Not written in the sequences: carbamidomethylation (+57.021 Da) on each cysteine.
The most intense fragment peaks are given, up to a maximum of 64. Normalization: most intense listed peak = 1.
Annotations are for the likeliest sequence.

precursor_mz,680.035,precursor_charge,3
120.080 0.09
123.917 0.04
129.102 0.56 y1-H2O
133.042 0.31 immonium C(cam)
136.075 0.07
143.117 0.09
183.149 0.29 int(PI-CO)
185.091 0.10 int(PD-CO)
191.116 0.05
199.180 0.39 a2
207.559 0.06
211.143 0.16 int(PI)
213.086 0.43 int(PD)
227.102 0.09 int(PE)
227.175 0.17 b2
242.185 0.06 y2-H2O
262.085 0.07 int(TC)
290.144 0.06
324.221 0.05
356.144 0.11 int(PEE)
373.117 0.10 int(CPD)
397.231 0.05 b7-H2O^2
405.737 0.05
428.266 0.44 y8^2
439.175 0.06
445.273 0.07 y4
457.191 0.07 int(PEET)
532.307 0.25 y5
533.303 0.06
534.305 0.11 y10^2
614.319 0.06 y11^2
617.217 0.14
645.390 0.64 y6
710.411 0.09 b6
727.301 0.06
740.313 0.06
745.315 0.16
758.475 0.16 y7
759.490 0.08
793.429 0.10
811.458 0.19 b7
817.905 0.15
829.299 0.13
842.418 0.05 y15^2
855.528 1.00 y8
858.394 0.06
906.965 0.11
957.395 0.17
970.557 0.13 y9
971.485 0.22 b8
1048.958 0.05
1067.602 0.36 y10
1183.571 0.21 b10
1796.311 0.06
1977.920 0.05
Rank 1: ILKPEETCPDPILSANLK
Match confidence: 0.99
Modifications: only the fixed ones | Explained intensity: 77% | Bond coverage: 11 of 17 | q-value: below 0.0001 | Source protein: Dynactin subunit 4 (dnc-4, Q18194) | Protein positions: 392-409 | Residues the ladder does not order: P4-E6, A15-K18

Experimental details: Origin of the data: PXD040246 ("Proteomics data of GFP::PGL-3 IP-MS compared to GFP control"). The material is from Caenorhabditis elegans. Recorded for this sample: material: embryos; treatment: heat stress (26 °C); extract: GFP-Trap immunoprecipitation. The protein sample was treated with trypsin for digestion. Instrument: Orbitrap Exploris 480 (fragmentation by HCD).